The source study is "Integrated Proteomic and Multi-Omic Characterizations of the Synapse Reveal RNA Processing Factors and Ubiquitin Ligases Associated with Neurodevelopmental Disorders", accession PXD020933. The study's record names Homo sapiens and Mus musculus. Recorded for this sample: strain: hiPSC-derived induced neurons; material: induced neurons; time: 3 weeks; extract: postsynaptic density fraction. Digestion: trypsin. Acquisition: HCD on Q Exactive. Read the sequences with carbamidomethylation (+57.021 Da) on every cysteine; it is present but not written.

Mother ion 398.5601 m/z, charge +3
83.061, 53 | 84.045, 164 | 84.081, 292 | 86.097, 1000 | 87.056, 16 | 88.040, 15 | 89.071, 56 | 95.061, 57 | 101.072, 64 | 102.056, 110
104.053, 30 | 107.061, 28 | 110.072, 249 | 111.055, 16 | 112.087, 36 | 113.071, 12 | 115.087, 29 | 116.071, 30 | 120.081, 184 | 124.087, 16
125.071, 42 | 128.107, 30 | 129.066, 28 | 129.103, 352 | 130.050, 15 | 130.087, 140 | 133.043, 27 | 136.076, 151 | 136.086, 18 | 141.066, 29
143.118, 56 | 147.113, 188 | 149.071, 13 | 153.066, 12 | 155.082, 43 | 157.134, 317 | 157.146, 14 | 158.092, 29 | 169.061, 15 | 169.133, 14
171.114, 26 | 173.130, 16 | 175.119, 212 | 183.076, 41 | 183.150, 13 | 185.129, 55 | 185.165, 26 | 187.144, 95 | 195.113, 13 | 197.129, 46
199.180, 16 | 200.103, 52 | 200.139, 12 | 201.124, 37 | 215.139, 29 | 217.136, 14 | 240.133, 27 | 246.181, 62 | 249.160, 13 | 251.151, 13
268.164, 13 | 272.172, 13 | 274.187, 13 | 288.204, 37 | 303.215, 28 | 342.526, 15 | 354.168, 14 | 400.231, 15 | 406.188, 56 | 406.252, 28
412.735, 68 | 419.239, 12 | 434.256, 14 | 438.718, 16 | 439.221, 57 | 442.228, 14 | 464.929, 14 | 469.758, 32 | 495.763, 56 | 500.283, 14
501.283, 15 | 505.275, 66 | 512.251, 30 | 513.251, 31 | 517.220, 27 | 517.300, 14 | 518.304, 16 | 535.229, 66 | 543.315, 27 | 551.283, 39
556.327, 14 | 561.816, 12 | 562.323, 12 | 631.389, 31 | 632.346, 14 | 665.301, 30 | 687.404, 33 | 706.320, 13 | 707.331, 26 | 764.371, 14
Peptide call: ALANHNDLVVK [99%]
Elemental formula: C52H88N16O16 | Monoisotopic mass: 1192.6564 Da | Bonds covered: 8 of 10 | Protein: Armadillo repeat-containing X-linked protein 1 (ARMCX1, Q9P291) | Protein positions: 433-443 | Taxon: Homo sapiens | Neutral mass: 1192.658 Da
Peak assignments: 84.081 imm. K-NH3; 86.097 imm. L/I; 87.056 imm. N; 88.040 imm. D; 110.072 imm. H; 129.103 y1-H2O; 130.087 y1-NH3; 147.113 y1; 157.134 a2; 173.130 y3++; 185.129 b2; 246.181 y2; 412.735 y7++; 442.228 internal-NDLV; 469.758 y8++; 505.275 y9++; 561.816 y10++; 562.323 y10++ 13C; 687.404 y6